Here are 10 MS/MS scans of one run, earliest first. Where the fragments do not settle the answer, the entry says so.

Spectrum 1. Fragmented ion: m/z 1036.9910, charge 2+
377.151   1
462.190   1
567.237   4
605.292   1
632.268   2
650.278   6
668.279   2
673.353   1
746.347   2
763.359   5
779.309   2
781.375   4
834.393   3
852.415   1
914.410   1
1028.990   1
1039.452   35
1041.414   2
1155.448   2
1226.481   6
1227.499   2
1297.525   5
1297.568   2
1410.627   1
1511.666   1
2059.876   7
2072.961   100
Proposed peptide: (pyro)-QQFEQAQAAKDEAENQVR, toss-up
Measured neutral mass: 2071.967 Da
What each peak is: 914.410 b8, 1410.627 b13-H2O, 2072.961 prec

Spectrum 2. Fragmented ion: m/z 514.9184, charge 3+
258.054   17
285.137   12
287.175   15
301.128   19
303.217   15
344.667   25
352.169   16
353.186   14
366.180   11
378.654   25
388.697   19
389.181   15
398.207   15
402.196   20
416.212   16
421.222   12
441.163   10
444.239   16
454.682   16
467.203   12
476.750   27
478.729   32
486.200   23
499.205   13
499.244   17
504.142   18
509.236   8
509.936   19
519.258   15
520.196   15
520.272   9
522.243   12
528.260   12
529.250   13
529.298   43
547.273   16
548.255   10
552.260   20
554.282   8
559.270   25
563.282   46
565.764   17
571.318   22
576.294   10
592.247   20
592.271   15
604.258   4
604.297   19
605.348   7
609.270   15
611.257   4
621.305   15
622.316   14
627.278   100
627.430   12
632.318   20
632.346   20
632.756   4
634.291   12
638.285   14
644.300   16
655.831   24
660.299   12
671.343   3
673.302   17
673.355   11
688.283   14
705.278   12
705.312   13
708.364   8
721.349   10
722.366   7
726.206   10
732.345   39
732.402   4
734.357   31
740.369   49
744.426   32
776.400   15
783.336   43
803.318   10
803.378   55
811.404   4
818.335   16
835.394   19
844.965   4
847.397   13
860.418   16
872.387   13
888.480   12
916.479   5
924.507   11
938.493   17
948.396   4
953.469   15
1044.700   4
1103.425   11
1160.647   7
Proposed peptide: VFHYGQAIFEGM(ox)K, very likely
Theoretical neutral mass: 1541.7337 Da
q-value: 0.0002
Measured neutral mass: 1541.733 Da
What each peak is: 627.278 y5, 740.369 y6 +I, 811.404 y7 +A, 547.273 b4, 604.297 b5 +G, 732.345 b6 +Q, 803.378 b7 +A, 402.196 b7 2+, 916.479 b8 +I, 416.212 y4-CH4SO, 563.282 y5-CH4SO, 609.270 y5-H2O, 722.366 y6-H2O, 529.250 b4-H2O, 576.294 a5, 888.480 a8, 509.236 prec-NH3 3+

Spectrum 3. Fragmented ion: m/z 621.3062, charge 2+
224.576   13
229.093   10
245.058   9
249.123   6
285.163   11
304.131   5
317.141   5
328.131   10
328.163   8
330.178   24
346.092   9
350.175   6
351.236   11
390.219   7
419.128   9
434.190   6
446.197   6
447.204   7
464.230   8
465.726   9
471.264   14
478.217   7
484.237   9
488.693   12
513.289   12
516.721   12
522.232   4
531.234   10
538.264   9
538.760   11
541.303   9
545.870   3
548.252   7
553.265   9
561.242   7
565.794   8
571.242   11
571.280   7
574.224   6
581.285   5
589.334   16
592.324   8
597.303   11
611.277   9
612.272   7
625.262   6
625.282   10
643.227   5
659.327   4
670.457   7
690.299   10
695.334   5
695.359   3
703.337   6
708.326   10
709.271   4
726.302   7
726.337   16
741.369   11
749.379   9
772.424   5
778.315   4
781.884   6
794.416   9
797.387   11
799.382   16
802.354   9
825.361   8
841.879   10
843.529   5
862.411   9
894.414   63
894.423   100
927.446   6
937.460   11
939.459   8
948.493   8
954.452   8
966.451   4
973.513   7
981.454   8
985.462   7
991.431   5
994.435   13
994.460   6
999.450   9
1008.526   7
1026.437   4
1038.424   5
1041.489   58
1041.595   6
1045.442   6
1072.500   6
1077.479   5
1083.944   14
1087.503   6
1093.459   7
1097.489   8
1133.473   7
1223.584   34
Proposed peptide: VTFPATFESDK, near certain
Theoretical neutral mass: 1240.5976 Da
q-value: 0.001
Species: Flavobacterium johnsoniae
Measured neutral mass: 1240.598 Da
What each peak is: 478.217 y4, 625.282 y5 +F, 726.337 y6 +T, 894.423 y8 +PA, 1041.489 y9 +F, 708.326 y6-H2O, 330.178 b3-H2O, 1077.479 b10-H2O

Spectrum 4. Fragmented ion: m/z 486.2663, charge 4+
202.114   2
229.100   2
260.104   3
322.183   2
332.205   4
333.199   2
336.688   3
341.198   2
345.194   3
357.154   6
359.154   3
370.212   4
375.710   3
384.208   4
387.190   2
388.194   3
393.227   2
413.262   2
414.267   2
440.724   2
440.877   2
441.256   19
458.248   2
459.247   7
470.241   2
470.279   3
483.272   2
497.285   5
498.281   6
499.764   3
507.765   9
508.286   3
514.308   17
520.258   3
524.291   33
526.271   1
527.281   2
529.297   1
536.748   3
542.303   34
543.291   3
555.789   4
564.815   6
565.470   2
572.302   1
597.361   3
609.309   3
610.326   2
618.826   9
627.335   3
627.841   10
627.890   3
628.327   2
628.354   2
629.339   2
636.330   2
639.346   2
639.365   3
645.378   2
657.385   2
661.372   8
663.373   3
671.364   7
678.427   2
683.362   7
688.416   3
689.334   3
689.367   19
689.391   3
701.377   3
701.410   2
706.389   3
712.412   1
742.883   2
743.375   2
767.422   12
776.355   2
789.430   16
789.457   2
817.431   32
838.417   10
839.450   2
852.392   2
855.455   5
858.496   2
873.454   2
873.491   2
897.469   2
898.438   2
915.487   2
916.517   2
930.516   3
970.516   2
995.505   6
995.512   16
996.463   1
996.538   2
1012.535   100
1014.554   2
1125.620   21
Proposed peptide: RVGGATFQIPMQIRPDR, very likely
Theoretical neutral mass: 1941.0367 Da
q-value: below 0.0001
Species: Flavobacterium johnsoniae
Measured neutral mass: 1941.036 Da
What each peak is: 543.291 y4, 915.487 y7 +MQI, 458.248 y7 2+, 1012.535 y8 +P, 1125.620 y9 +I, 627.335 y10 2+ +Q, 441.256 b5, 542.303 b6 +T, 689.367 b7 +F, 345.194 b7 2+, 817.431 b8 +Q, 930.516 b9 +I, 526.271 y4-NH3, 639.365 y5-NH3, 767.422 y6-NH3, 384.208 y6-NH3 2+, 897.469 y7-H2O, 995.512 y8-NH3, 618.826 y10-NH3 2+, 742.883 y12-NH3 2+, 524.291 b6-H2O, 671.364 b7-H2O, 413.262 a5, 514.308 a6, 229.100 internal PM, 470.241 internal QIPM

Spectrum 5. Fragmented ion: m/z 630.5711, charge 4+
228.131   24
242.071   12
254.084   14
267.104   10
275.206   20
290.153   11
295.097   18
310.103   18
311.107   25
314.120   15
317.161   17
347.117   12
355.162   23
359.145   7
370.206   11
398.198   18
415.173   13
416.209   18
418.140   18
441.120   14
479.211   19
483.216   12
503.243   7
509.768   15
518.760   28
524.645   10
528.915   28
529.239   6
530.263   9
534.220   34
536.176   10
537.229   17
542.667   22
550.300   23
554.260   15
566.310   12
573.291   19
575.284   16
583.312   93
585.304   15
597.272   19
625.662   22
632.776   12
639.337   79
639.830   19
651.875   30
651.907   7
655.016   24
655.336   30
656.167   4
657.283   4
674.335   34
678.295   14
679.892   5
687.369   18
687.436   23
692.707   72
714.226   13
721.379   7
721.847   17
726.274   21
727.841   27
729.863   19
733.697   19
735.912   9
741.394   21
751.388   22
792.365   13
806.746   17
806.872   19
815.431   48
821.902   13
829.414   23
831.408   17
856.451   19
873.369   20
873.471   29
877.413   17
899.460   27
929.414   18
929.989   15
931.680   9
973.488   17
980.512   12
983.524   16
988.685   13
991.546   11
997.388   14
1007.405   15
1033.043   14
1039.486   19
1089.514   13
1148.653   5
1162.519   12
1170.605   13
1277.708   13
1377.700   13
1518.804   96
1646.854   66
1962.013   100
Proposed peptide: NADGSISEVQQLIQHEGKGPNAAR, very likely
Theoretical neutral mass: 2518.2524 Da
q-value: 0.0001
Species: Flavobacterium johnsoniae
Measured neutral mass: 2518.255 Da
What each peak is: 585.304 y6, 899.460 y9 +EGK, 518.760 y10 2+ +H, 639.337 y12 2+ +IQ, 1518.804 y14 +QL, 1646.854 y15 +Q, 873.471 y16 2+ +V, 625.662 y17 3+ +E, 1962.013 y18 +S, 721.379 y20 3+ +SI, 509.768 y10-H2O 2+, 687.369 y13-NH3 2+, 751.388 y14-NH3 2+, 815.431 y15-NH3 2+, 370.206 internal QQL

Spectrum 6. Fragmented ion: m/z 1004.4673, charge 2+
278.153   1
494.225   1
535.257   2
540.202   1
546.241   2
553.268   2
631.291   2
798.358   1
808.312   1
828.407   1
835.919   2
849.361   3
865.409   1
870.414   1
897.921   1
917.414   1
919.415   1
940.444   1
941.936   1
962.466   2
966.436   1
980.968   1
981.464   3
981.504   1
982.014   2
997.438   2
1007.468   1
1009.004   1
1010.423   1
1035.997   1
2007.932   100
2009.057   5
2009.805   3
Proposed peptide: SYSTDEILHIANEQEMK, very likely
Theoretical neutral mass: 2006.9255 Da
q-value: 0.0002
Species: Flavobacterium johnsoniae
Measured neutral mass: 2006.920 Da
What each peak is: 278.153 y2 +MK, 535.257 y4 +QE, 849.361 y7 +ANE, 962.466 y8 +I, 835.919 y14 2+, 870.414 y15-H2O 2+, 2007.932 prec

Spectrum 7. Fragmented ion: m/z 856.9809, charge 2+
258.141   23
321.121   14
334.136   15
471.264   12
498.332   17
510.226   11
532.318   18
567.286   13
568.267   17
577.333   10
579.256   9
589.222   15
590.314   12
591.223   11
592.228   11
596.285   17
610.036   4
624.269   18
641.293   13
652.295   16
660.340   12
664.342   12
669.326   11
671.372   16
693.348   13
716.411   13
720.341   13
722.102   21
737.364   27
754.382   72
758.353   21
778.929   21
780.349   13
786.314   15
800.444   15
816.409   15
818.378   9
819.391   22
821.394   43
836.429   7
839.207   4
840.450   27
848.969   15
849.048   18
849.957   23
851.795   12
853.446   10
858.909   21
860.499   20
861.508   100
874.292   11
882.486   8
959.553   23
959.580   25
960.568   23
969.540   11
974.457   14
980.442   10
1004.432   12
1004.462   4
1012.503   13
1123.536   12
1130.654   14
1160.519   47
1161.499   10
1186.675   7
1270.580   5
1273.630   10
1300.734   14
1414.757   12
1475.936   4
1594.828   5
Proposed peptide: IANNNNIVPIYQALR, near certain
Theoretical neutral mass: 1711.9370 Da
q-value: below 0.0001
Measured neutral mass: 1711.947 Da
What each peak is: 860.499 y7, 959.580 y8 +V, 1186.675 y10 +NI, 1300.734 y11 +N, 1414.757 y12 +N, 800.444 y14 2+ +AN, 641.293 b6, 754.382 b7 +I, 853.446 b8 +V, 510.226 b5-NH3, 624.269 b6-NH3, 737.364 b7-NH3, 836.429 b8-NH3

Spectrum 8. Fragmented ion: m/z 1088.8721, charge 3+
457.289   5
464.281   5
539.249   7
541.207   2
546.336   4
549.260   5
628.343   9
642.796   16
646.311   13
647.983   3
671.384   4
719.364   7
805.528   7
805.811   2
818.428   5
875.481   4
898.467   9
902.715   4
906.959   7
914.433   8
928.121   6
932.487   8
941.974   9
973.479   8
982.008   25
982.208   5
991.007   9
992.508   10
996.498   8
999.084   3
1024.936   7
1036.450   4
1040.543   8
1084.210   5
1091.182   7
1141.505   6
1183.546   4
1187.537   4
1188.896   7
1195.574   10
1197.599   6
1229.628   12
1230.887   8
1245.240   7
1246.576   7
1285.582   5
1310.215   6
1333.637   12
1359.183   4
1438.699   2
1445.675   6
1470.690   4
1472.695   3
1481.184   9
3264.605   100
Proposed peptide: VRGTYAQVGNDIYPFISVPTNYYPNGSGSK, very likely
Theoretical neutral mass: 3263.5887 Da
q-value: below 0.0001
Species: Flavobacterium johnsoniae
Measured neutral mass: 3263.594 Da
What each peak is: 549.260 y6, 646.311 y7 +P, 1187.537 y11, 642.796 y12 2+ +P, 1470.690 y14 +SV, 914.433 y17 2+ +PFI, 1195.574 y22 2+, 875.481 b8, 932.487 b9 +G, 719.364 b13 2+, 991.007 b18 2+, 982.008 b18-H2O 2+, 3264.605 prec

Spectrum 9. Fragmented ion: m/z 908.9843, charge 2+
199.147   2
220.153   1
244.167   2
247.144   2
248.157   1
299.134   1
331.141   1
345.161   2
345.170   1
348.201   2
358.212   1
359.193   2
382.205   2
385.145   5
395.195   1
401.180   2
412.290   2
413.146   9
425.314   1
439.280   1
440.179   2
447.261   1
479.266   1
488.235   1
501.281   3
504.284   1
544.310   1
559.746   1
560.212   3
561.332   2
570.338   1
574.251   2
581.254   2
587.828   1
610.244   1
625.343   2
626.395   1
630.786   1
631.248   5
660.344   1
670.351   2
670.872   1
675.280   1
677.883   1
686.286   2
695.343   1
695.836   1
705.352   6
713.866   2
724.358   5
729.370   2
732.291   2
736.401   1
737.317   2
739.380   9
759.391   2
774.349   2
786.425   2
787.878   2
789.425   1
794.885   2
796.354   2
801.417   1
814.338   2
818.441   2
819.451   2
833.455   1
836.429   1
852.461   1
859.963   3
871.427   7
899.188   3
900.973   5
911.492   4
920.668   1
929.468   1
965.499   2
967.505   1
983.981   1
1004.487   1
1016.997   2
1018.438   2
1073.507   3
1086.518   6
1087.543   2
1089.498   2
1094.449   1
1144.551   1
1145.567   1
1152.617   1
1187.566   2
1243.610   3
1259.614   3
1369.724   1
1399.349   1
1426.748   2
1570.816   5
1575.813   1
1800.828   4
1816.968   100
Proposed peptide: VFTDKNIFLNFSFPK, very likely
Theoretical neutral mass: 1815.9560 Da
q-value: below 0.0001
Species: Flavobacterium johnsoniae
Measured neutral mass: 1815.954 Da
What each peak is: 244.167 y2 +PK, 625.343 y5 +FSF, 739.380 y6 +N, 852.461 y7 +L, 677.883 y11 2+, 1570.816 y13 +TD, 247.144 b2 +VF, 705.352 b6, 818.441 b7 +I, 965.499 b8 +F, 670.351 b11 2+ +LNF, 1426.748 b12 +S, 713.866 b12 2+, 801.417 b7-NH3, 587.828 b10-H2O 2+, 1816.968 prec

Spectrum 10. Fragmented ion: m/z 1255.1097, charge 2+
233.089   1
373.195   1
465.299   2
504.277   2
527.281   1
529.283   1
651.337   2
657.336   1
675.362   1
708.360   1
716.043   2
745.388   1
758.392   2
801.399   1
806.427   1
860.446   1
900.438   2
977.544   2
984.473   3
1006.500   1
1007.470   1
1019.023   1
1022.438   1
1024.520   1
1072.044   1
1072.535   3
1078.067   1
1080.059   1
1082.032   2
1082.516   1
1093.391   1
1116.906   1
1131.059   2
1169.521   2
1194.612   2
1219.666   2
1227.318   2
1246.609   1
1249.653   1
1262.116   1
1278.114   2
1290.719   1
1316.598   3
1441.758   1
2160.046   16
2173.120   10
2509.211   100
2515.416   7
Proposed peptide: YSVPLSQTFAVFADM(ox)GAGFQTQK, very likely
Theoretical neutral mass: 2508.1995 Da
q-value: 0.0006
Species: Flavobacterium johnsoniae
Measured neutral mass: 2508.205 Da
What each peak is: 504.277 y4, 651.337 y5 +F, 708.360 y6 +G, 1169.521 y11, 1316.598 y12 +F, 2160.046 y20, 233.089 b2-H2O, 1006.500 b9-NH3, 1246.609 prec-NH3 2+, 2509.211 prec

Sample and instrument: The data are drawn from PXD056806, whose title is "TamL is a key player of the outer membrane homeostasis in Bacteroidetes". Source species: Flavobacterium johnsoniae. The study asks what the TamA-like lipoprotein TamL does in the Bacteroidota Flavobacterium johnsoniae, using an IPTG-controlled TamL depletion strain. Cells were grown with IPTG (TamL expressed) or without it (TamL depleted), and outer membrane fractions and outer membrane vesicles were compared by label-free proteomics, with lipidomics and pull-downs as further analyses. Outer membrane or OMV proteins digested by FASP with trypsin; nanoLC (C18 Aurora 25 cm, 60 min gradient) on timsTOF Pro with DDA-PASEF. Enzyme: trypsin. Mass spectrometer used: timsTOF Pro.